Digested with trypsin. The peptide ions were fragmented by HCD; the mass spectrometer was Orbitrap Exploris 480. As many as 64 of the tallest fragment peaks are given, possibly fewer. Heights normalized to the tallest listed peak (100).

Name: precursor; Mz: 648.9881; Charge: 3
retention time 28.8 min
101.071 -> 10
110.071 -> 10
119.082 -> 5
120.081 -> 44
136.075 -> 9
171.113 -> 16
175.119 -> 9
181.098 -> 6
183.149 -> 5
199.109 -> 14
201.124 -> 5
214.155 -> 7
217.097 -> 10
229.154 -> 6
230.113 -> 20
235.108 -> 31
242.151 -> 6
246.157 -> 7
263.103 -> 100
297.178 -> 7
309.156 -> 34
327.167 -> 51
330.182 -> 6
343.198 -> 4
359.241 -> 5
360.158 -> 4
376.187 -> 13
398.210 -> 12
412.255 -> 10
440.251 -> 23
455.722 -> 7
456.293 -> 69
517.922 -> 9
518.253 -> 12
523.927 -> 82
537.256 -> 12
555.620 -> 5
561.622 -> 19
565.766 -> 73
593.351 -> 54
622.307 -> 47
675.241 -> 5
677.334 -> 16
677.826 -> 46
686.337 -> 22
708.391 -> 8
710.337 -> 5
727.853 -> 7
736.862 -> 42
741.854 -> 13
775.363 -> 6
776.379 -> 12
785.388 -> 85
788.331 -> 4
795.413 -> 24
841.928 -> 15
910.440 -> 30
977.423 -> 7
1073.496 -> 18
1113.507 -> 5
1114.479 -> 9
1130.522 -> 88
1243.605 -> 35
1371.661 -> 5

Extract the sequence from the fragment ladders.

Precursor (3+) at m/z 648.9881: neutral mass 1943.942 Da.

y ions: C-terminus first, starting mass water plus a proton (19.018):
y1 175.119: +156.101 = R
y2 246.157: +71.038 = A
y3 359.241: +113.084 = L/I
y4 456.293: +97.052 = P
y5 593.351: +137.058 = H
y7 795.413: +202.062 = a gap (could be A + M, or C + V, or D + S, in either order)
y8 910.440: +115.027 = D
y9 1073.496: +163.056 = Y
y10 1130.522: +57.026 = G
y11 1243.605: +113.083 = L/I
y12 1371.661: +128.056 = Q
Spacing between the final y ion and MH+: 573.29 = residues left unassigned

The b ions, taken from the N-terminus, build up from a proton (1.007):
b2 263.103: +262.096 = a gap (could be D + F, or M + M, in either order)
b3 376.187: +113.084 = L/I

Given the precursor mass, the b ion at 376.187 and the y ion at 1371.661 break bonds that are 198.11 apart: a gap (could be P + T, in either order)

Combined: [gap 262.096]L[gap 198.11]QLGYD[gap 202.062]HPLAR. These steps give only the mass of each gap. I and L are not distinguished.

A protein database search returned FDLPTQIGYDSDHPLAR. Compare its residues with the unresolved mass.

262.096: FD, 262.095 by calculation
198.11: PT, 198.100 by calculation
202.062: SD, 202.059 by calculation
The peptide's calculated mass is 1943.938 Da.

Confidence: 99%
Assignments: 101.071 -> imm Q | 110.071 -> imm H | 120.081 -> imm F | 136.075 -> imm Y | 171.113 -> int IG | 175.119 -> y1 | 181.098 -> int PT-H2O | 199.109 -> int PT | 214.155 -> int QI-CO | 230.113 -> int TQ | 235.108 -> a2 | 242.151 -> int QI | 246.157 -> y2 | 263.103 -> b2 | 297.178 -> y5++ | 309.156 -> int PTQ-H2O | 327.167 -> int PTQ | 343.198 -> int TQI | 359.241 -> y3 | 376.187 -> b3 | 398.210 -> y7++ | 440.251 -> int LPTQ | 455.722 -> y8++ | 456.293 -> y4 | 523.927 -> y14+++ | 537.256 -> y9++ | 561.622 -> y15+++ | 565.766 -> y10++ | 593.351 -> y5 | 622.307 -> y11++ | 677.334 -> y12-H2O++ | 677.826 -> y12-NH3++ | 686.337 -> y12++ | 727.853 -> y13-H2O++ | 736.862 -> y13++ | 776.379 -> y14-H2O++ | 785.388 -> y14++ | 795.413 -> y7 | 841.928 -> y15++ | 910.440 -> y8 | 1073.496 -> y9 | 1113.507 -> y10-NH3 | 1130.522 -> y10 | 1243.605 -> y11 | 1371.661 -> y12